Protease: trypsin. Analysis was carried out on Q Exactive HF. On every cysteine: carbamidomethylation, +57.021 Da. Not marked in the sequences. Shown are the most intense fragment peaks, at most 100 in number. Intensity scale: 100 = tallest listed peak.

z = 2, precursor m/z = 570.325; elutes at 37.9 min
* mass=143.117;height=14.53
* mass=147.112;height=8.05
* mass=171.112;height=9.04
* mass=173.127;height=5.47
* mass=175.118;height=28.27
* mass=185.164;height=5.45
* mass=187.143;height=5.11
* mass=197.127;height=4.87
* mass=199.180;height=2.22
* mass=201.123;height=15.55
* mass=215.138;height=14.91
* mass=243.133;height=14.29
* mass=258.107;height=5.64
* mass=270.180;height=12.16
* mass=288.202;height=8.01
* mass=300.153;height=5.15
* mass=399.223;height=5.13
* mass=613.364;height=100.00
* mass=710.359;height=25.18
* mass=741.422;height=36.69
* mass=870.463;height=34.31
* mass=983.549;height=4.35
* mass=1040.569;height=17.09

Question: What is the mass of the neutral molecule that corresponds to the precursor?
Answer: M = (m/z − 1.00728) × 2 = 1138.635 Da.

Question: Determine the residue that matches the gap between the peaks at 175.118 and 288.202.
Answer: It works out to 113.084, which fits leucine or isoleucine (L/I) (residue mass 113.084).

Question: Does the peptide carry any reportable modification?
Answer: Modifications to report: none.

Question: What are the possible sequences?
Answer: VGLEQPEVLR (confidence 99%)

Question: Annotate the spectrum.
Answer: 613.364 = y5 | 741.422 = y6 | 870.463 = y7 | 175.118 = y1 | 1040.569 = y9 | 215.138 = internal-LE-CO | 143.117 = internal-GL-CO | 243.133 = internal-LE | 270.180 = b3 | 171.112 = internal-GL | 288.202 = y2 | 258.107 = internal-EQ | 300.153 = internal-GLE | 399.223 = b4 | 983.549 = y8

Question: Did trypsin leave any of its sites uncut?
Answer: No missed cleavages.